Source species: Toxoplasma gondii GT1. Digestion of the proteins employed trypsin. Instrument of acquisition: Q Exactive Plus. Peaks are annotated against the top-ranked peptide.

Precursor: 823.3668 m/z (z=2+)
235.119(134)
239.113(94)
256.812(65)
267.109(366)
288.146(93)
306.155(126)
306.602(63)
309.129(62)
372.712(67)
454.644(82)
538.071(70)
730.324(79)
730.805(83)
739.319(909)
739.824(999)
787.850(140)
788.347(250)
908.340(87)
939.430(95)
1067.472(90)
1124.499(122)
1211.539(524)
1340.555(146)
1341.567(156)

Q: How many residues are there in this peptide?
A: 15 residues in total.

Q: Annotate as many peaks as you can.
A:
  939.430 y8
  1067.472 y9 +Q
  1124.499 y10 +G
  1211.539 y11 +S
  1340.555 y12 +E
  739.319 y13^2+ +H
  787.850 y14^2+ +P
  306.155 b3 +APH
  730.324 y13-H2O^2+
  730.805 y13-NH3^2+
  288.146 b3-H2O
  235.119 internal-PH
  239.113 internal-HE-CO
  267.109 internal-HE
  739.824 y13^2+ 13C
  788.347 y14^2+ 13C
  1341.567 y12 13C

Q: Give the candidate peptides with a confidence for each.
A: APHESGQSELC(+57.02)SSTR
Posterior probability: 99%
Not ruled out: none in contention

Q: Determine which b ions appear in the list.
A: b3.